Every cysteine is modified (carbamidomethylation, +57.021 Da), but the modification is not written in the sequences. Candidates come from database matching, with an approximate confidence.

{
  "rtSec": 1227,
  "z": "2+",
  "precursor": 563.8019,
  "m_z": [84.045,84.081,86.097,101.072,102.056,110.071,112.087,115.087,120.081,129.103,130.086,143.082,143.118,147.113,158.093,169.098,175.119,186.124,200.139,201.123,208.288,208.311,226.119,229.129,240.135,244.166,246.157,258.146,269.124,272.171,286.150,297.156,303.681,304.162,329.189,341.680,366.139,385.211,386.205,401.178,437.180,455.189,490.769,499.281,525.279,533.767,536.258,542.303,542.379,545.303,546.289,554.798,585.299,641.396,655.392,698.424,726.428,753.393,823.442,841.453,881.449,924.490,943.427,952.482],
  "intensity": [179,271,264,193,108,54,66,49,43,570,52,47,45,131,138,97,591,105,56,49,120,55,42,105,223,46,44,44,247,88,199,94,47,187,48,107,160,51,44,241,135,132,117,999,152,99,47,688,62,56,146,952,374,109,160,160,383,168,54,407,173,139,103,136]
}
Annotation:
  175.12 y1
  246.16 y2
  542.30 y5
  655.39 y6
  726.43 y7
  841.45 y8
  499.28 y9^2
  286.15 b2
  401.18 b3
  585.30 b5
  341.68 b6^2
  753.39 b7
  881.45 b8
  952.48 b9
  158.09 y1-NH3
  229.13 y2-NH3
  525.28 y5-NH3
  823.44 y8-H2O
  490.77 y9-NH3^2
  269.12 b2-NH3
  455.19 b4-NH3
  102.06 a1
  924.49 a9
  554.80 precursor-H2O^2
  169.10 int PA
  297.16 int PAQ
  84.05 E-H2O immonium
  86.10 L/I immonium
  101.07 Q immonium
  112.09 R-NH3 immonium
Suggested sequence: ERDALPAQAR
Confidence: 99%
Other possibilities: -
Elemental formula: C46H79N17O16 | Precursor mass error: +0.2 ppm | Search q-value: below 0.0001 | Measured neutral mass: 1125.589 Da

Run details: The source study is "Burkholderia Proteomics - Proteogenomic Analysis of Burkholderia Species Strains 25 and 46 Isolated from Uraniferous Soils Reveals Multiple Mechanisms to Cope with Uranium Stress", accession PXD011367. The sample originates from Burkholderia sp. H5.7(2011). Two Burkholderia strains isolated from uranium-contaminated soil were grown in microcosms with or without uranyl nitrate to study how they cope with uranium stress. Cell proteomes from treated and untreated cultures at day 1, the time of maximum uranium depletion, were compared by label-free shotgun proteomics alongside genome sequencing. Sample details: strain: SRS-46; genome: SAMN08567954; material: cells; treatment: untreated (no uranium); dose: 0 µM uranium; time: 1 day; medium: 4 M medium with 0.04% yeast extract. Cleavage enzyme: trypsin. The measurements were made on Q Exactive.